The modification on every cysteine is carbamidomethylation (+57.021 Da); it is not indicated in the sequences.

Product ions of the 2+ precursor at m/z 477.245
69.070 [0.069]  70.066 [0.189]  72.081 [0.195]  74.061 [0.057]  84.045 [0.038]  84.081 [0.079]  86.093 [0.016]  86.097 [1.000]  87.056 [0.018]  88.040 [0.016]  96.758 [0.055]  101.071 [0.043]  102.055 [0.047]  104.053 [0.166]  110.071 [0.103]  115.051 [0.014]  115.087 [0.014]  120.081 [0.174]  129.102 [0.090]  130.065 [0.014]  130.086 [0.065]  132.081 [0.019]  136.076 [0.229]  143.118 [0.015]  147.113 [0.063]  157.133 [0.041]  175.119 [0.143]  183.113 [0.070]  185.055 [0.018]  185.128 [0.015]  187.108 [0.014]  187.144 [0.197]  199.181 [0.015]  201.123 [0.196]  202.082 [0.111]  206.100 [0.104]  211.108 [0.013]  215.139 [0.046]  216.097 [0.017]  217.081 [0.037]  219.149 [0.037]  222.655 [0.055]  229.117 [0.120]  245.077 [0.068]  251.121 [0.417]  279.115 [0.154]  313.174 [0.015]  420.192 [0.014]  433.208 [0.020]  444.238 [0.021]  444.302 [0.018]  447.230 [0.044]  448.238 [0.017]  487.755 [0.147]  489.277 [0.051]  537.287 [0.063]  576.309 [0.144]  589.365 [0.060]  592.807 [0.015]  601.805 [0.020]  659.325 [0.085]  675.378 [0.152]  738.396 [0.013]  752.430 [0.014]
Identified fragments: 175.12: y(1) | 489.28: y(4) | 576.31: y(5) | 675.38: y(6) | 279.12: b(2) | 251.12: a(2) | 72.08: immonium V | 84.05: immonium Q-NH3 | 101.07: immonium Q | 104.05: immonium M | 120.08: immonium F
Peptide call: MFVSSVQR
Match probability: 90%
Mods: none
Theoretical neutral mass: 952.4800 Da
Intensity explained: 30%
Backbone bonds with an ion: 4 of 7
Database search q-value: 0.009
Measured neutral mass: 952.475 Da
Residues the ladder does not order: M1-F2, S5-Q7

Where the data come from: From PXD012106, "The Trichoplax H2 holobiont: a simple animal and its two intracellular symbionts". The sample analysed here came from Trichoplax sp. H2. Experimental condition: material: whole animals. Proteolytic enzyme: trypsin. MS2 spectra: HCD, acquired on Q Exactive.